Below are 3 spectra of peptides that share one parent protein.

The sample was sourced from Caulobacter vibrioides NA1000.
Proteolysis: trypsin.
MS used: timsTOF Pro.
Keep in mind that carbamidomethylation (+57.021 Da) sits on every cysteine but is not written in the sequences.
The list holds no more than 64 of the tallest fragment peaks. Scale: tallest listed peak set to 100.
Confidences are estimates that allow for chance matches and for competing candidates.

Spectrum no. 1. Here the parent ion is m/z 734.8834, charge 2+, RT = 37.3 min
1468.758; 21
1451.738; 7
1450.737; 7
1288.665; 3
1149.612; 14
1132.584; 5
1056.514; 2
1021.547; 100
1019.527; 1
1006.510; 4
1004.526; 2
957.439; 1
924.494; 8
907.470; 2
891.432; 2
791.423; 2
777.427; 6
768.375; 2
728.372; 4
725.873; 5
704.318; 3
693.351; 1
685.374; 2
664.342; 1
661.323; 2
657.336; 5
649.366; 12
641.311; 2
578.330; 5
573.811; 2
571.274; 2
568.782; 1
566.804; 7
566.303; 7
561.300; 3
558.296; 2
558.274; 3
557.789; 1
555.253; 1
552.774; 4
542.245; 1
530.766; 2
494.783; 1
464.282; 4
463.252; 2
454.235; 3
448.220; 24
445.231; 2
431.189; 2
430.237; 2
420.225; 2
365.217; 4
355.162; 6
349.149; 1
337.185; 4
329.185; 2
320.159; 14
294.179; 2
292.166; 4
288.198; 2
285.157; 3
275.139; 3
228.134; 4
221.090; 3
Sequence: YGVQPFQANVAFK
Chance of being right: 99%
Peak labels: 221.090 b2; 228.134 internal-VQ; 285.157 internal-GVQ; 292.166 a3; 294.179 y2; 320.159 b3; 365.217 y3; 420.225 a4; 431.189 b4-NH3; 448.220 b4; 454.235 y8-NH3 2+; 464.282 y4; 561.300 y5-NH3; 578.330 y5; 649.366 y6; 657.336 internal-PFQANV; 725.873 p-H2O 2+; 777.427 y7; 891.432 b8; 907.470 y8-NH3; 924.494 y8; 1004.526 y9-NH3; 1021.547 y9; 1132.584 y10-NH3; 1149.612 y10; 1288.665 y12-NH3; 1468.758 p

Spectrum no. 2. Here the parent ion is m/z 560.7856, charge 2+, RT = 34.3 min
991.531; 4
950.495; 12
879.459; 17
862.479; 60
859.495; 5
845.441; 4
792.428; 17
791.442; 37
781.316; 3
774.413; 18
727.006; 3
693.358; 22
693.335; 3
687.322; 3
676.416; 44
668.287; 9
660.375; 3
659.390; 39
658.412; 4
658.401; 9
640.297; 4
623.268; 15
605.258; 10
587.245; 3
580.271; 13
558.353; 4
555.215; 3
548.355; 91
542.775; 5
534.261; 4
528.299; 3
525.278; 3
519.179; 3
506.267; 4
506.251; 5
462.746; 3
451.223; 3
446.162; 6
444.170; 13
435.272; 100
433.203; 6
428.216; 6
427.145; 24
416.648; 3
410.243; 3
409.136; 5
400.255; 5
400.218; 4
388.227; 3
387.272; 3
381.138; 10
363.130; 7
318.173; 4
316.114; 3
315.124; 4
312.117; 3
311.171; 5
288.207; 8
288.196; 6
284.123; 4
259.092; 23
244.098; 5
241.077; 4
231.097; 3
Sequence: EEADQIFLR
Chance of being right: 99%
Peak labels: 231.097 a2; 259.092 b2; 288.207 y2; 312.117 b3-H2O; 316.114 internal-EAD; 427.145 b4-H2O; 428.216 internal-ADQI; 435.272 y3; 444.170 internal-EADQ; 548.355 y4; 659.390 y5-NH3; 668.287 b6-H2O; 676.416 y5; 774.413 y6-NH3; 791.442 y6; 862.479 y7; 991.531 y8

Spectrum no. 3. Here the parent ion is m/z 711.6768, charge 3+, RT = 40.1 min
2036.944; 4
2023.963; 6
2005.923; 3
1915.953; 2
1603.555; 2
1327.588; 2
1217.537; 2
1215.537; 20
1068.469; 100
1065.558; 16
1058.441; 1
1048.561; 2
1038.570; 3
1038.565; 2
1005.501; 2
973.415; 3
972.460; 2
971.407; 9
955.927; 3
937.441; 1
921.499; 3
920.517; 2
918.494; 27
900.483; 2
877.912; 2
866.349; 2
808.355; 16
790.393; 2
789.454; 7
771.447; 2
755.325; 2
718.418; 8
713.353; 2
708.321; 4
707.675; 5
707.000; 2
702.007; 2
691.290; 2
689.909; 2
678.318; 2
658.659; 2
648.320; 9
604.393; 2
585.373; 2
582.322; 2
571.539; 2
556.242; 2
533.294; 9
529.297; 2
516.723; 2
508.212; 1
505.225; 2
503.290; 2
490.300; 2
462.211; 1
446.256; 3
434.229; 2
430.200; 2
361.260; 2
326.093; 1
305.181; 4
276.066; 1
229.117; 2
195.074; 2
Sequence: KLFTLDAEFPYCDVETGK
Chance of being right: 99%
Peak labels: 229.117 internal-LD; 276.066 internal-CD; 305.181 y3; 361.260 a3; 434.229 y4; 490.300 b4; 533.294 y5; 585.373 b5-H2O; 648.320 y6; 708.321 y12 2+; 718.418 b6; 771.447 b7-H2O; 789.454 b7; 808.355 y7; 900.483 b8-H2O; 918.494 b8; 971.407 y8; 1065.558 b9; 1068.469 y9; 1215.537 y10

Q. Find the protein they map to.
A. DUF1353 domain-containing protein (CCNA_00218, A0A0H3C324).

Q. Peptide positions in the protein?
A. KLFTLDAEFPYCDVETGK (62-79), EEADQIFLR (128-136), YGVQPFQANVAFK (141-153).

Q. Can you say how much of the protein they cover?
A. Residue count: 40 covered of 248 total (16%).